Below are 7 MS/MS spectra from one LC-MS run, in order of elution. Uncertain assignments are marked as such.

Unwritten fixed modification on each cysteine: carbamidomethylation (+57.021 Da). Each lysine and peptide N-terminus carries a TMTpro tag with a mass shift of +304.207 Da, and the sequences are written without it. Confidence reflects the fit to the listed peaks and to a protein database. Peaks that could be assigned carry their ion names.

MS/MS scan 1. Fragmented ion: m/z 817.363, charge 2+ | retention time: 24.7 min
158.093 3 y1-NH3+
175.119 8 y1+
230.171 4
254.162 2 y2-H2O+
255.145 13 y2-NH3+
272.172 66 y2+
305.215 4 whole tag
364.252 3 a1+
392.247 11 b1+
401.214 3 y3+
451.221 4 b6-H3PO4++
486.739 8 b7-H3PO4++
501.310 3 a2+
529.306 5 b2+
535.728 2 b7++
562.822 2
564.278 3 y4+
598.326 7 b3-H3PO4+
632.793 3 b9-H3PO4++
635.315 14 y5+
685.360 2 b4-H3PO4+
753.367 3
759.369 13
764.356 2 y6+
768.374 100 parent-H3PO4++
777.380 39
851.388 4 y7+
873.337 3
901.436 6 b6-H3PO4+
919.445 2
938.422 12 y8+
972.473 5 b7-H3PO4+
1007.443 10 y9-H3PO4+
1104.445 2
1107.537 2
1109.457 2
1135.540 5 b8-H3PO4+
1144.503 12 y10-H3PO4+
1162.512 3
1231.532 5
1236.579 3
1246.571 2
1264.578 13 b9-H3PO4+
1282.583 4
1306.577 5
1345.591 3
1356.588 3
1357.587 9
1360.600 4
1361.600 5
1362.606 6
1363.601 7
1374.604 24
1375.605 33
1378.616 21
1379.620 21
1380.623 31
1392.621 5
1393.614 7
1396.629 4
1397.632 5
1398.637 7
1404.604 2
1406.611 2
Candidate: SHS[+79.9663]SSEAYEPR
Match confidence: 98%
Alternatives: none close

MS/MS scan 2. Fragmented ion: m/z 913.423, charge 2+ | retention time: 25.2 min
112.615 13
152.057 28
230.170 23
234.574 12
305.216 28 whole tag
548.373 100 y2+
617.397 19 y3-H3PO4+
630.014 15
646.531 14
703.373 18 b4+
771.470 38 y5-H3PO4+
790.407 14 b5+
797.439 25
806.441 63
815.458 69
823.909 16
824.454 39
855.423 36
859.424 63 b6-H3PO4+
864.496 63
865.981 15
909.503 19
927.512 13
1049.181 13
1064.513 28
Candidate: SSSHSS[+79.9663]PGS[+79.9663]PK
Match confidence: 95%
Alternatives: none close

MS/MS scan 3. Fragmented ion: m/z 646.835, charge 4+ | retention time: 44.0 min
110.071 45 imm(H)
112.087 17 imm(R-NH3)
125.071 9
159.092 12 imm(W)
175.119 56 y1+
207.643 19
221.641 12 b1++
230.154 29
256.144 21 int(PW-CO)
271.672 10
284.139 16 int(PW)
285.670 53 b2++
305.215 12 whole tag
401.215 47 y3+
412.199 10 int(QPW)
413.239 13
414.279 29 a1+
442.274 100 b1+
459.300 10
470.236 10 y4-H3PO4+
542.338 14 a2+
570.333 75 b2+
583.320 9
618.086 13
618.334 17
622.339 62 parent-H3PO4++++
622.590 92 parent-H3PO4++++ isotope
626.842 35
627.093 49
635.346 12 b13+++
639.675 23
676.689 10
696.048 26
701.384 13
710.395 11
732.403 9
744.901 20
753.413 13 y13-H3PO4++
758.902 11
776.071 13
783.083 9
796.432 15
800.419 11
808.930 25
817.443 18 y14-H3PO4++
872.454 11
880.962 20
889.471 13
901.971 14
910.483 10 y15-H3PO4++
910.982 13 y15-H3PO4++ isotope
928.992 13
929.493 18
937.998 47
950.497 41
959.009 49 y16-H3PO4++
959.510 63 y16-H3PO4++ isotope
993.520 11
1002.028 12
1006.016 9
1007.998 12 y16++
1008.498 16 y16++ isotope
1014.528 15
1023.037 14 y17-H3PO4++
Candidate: HQPWQSPERPLSRLS[+79.9663]PER
Match confidence: 95%
Alternatives: none close

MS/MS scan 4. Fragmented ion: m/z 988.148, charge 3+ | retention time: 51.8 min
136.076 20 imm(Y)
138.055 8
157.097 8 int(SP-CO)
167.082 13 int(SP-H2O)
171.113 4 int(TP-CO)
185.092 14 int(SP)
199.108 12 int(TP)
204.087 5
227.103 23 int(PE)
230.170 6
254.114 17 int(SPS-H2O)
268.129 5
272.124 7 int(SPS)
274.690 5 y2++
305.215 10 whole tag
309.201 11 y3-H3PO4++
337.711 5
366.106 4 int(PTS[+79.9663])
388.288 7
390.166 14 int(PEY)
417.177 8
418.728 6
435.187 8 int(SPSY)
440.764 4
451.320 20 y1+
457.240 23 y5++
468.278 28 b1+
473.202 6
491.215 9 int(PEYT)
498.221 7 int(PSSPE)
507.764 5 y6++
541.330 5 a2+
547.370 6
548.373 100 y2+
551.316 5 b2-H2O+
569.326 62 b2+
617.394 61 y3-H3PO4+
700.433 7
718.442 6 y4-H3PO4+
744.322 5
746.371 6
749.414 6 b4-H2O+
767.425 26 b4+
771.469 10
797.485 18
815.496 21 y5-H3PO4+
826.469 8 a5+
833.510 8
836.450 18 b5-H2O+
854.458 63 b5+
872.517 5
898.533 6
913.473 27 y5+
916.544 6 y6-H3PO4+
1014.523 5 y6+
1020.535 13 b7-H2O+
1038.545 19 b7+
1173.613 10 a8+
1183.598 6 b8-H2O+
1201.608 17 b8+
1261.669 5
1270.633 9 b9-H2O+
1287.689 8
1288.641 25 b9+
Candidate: YTPTSPSYSPSSPEYTPTS[+79.9663]PK
Match confidence: 99%
Alternatives: none close

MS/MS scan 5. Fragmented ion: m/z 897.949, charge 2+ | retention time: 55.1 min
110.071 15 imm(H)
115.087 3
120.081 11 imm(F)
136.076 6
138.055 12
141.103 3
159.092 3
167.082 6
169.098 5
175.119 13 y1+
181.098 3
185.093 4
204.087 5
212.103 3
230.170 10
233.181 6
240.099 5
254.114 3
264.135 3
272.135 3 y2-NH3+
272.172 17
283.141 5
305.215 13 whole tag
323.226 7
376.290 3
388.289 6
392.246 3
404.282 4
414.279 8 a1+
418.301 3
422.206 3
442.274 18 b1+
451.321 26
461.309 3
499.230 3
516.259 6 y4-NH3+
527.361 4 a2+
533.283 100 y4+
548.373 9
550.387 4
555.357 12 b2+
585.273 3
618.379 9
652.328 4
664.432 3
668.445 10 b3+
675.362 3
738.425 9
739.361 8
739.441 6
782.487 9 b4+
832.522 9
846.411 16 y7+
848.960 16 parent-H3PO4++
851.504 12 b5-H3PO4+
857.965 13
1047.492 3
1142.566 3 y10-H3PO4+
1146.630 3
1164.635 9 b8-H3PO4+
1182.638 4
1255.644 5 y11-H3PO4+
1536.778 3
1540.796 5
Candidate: HLLNS[+79.9663]PTDPFNR
Match confidence: 99%
Alternatives: none close

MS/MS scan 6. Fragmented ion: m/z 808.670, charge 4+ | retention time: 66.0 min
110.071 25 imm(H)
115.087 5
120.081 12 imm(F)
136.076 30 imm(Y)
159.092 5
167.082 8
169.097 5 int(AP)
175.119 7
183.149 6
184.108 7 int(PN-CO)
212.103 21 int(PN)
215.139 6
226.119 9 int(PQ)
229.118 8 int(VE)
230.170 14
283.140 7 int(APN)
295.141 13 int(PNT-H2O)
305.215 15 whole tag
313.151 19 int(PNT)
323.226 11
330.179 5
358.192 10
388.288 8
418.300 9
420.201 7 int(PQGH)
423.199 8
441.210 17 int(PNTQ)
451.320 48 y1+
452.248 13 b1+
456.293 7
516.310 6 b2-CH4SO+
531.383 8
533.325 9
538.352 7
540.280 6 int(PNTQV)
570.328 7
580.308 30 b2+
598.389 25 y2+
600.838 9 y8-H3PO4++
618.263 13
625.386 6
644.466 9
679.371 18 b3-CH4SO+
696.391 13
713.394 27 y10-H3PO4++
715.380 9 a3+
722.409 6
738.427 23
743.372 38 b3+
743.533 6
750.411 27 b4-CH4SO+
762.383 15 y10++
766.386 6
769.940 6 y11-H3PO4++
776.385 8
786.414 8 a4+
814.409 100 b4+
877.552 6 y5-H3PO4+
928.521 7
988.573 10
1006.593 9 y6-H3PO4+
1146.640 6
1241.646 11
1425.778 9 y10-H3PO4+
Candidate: M[+15.9949]QYAPNTQVEILPQGHES[+79.9663]PIFK
Match confidence: 99%
Alternatives: none close

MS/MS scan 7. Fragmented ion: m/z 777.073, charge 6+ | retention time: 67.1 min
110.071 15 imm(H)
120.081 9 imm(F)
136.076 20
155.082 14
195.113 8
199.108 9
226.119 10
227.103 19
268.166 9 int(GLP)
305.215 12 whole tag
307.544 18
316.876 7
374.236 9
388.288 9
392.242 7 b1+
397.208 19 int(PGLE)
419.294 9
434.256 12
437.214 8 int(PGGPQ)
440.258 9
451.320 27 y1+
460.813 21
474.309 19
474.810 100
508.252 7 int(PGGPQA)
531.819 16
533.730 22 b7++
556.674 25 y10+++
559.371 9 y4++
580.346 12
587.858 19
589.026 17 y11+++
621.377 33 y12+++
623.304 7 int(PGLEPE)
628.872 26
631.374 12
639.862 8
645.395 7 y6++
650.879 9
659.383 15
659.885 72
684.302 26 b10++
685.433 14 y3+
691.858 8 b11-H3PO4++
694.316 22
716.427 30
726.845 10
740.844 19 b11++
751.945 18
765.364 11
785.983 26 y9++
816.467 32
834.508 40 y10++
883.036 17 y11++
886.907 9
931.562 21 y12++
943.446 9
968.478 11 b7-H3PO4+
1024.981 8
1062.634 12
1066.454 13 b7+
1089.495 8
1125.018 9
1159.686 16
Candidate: SPSHS[+79.9663]GEPFGLPGLEPEPGGPQAGEPPPPLAGDKPHK
Match confidence: 40%
Alternatives: SPS[+79.9663]HSGEPFGLPGLEPEPGGPQAGEPPPPLAGDKPHK (35%); S[+79.9663]PSHSGEPFGLPGLEPEPGGPQAGEPPPPLAGDKPHK (15%)

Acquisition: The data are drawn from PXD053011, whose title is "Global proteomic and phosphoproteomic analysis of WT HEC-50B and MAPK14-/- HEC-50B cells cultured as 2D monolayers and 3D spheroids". The sample originates from Homo sapiens. The study asks how 3D spheroid culture, which mimics malignant peritoneal effusion, changes the proteome and phosphoproteome of high grade endometrial carcinoma cells, and whether the kinase MAPK14 (p38a) is needed for these changes. Wild type and MAPK14 knockout HEC-50B cells were grown as 2D monolayers or 3D spheroids for 12 days in biological triplicate, then TMTpro 16plex labelled and pooled. These runs are the phosphopeptide-enriched fractions of the pooled plex. The proteins had been digested by trypsin. The measurements used Orbitrap Exploris 480 as the mass spectrometer and HCD for fragmentation.